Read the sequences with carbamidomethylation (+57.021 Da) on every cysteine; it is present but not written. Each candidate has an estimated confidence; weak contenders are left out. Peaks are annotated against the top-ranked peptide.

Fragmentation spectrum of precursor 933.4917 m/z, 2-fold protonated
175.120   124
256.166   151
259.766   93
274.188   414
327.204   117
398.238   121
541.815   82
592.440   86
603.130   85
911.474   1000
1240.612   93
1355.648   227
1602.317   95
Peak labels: y1 175.120; y2 274.188; y8 911.474; y12 1355.648; b3 256.166; b4 327.204; b5 398.238
Leading candidate: AALAALDTLDPWAAPDVR (fairly confident)
Mods: none
Calculated monoisotopic mass: 1864.9683 Da
Precursor error: +0.3 ppm
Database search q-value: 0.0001
Species: Trichoplusia ni
Order not fixed by the main ion series: A1-L3, D7-D10, P11-D16

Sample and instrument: Organisms in this study: Spodoptera frugiperda and Trichoplusia ni. The sample: strain: High Five; material: cells; extract: tryptic peptides, high pH reversed-phase prefractionated; method: MaxQuant Andromeda peak list, HCD FTMS. The sample was digested using trypsin. Fragments with a clear isotope pattern were recalculated as singly charged ions.